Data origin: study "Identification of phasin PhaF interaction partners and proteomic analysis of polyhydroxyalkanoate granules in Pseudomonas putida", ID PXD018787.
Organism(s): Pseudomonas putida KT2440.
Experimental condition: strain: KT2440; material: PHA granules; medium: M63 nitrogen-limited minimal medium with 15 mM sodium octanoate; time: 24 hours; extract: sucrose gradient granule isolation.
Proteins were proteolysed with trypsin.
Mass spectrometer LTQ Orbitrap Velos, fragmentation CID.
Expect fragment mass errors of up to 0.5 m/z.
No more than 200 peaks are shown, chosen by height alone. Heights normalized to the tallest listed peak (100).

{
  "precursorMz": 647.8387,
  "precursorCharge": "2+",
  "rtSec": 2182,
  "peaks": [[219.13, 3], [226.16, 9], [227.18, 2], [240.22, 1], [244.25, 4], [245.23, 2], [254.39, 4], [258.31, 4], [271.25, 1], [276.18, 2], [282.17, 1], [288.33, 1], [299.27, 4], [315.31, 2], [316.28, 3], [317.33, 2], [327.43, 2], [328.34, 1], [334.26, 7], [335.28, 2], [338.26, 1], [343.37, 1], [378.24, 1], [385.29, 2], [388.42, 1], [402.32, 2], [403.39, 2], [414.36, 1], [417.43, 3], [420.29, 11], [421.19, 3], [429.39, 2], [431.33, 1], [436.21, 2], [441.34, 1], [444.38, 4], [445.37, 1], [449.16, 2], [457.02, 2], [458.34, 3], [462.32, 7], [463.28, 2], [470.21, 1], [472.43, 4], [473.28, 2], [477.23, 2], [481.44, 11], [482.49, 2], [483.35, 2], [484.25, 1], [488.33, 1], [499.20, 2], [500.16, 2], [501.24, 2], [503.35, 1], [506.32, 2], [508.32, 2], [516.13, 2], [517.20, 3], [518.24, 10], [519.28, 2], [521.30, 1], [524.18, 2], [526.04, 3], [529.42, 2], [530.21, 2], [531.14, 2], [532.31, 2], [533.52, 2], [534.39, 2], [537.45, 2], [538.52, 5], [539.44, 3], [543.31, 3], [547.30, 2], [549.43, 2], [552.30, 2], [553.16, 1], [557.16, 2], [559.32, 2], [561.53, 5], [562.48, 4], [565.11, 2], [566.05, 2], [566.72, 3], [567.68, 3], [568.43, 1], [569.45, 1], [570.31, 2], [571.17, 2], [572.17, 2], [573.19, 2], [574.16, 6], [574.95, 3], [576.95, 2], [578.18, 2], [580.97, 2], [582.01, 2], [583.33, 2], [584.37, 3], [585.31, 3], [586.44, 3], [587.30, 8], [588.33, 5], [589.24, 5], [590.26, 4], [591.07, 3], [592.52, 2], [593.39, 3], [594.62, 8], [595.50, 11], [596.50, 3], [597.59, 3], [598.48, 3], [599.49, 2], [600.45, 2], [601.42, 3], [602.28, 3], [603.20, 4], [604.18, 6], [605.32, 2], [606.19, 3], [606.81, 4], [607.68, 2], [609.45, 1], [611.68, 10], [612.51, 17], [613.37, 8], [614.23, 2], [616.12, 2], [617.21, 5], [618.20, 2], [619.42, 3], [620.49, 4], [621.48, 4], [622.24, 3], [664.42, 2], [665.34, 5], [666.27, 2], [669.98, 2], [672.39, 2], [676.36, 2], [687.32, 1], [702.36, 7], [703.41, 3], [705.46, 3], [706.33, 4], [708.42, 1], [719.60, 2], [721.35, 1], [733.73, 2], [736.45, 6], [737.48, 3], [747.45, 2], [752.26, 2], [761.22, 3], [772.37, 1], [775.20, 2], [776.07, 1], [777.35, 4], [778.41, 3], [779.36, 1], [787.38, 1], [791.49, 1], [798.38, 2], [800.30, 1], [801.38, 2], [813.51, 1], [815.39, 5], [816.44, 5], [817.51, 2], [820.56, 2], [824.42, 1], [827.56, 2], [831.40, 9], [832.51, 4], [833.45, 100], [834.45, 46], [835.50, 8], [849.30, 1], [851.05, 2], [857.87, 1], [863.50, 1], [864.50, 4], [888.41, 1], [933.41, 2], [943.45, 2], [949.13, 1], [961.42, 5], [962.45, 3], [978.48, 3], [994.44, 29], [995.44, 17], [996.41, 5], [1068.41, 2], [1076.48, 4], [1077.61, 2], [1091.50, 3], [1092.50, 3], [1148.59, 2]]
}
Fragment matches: 518.24: y5, 665.34: y6, 736.45: y7, 833.45: y8, 481.44: y9^2, 219.13: b2, 334.26: b3, 462.32: b4, 559.32: b5, 777.35: b7, 864.50: b8, 978.48: b9, 1091.50: b10, 1148.59: b11, 299.27: y3-18, 816.44: y8-17, 463.28: b4 M+1, 519.28: y5 M+1, 666.27: y6 M+1, 737.48: y7 M+1, 817.51: y8-17 M+1, 834.45: y8 M+1, 1092.50: b10 M+1
Interpretation: FADKPAFSNLGK
Estimated confidence: very strong, 99%
Modified residues: none | Elemental formula: C60H91N15O17 | Bond coverage: 10 of 11 | Protein match: Long-chain-fatty-acid--CoA ligase (fadD-I, Q88EB7) | Protein positions: 37-48